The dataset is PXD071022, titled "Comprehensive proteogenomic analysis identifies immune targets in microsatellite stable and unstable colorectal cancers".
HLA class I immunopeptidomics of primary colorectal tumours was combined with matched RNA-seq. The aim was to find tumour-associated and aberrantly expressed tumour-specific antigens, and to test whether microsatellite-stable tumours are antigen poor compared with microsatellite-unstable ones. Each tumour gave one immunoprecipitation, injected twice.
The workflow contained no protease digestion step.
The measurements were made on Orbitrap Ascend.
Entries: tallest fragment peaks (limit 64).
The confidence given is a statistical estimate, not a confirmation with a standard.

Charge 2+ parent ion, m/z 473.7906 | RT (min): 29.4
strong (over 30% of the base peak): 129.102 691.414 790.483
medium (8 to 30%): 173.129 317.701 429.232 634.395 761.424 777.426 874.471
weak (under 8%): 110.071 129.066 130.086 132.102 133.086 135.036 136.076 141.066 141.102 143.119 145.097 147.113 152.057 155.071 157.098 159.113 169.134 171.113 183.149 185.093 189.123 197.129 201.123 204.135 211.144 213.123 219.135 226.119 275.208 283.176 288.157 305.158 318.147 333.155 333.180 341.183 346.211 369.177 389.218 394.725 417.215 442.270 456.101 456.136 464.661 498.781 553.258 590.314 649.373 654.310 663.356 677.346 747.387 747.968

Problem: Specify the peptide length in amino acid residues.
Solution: The peptide has 9 residues.

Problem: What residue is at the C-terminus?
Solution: Lysine (K)

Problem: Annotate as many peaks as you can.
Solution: 147.113 -> y1; 275.208 -> y2; 634.395 -> y5; 317.701 -> y5++; 691.414 -> y6; 346.211 -> y6++; 790.483 -> y7; 157.098 -> b2; 130.086 -> y1-NH3; 129.102 -> a2; 318.147 -> internal GPY; 417.215 -> internal VGPY; 136.076 -> imm Y

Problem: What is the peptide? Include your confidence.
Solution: GVVGPYVKK [secure, 98%]

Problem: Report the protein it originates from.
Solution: Phosphoglucomutase-1 (PGM1, P36871), residues 227 to 235.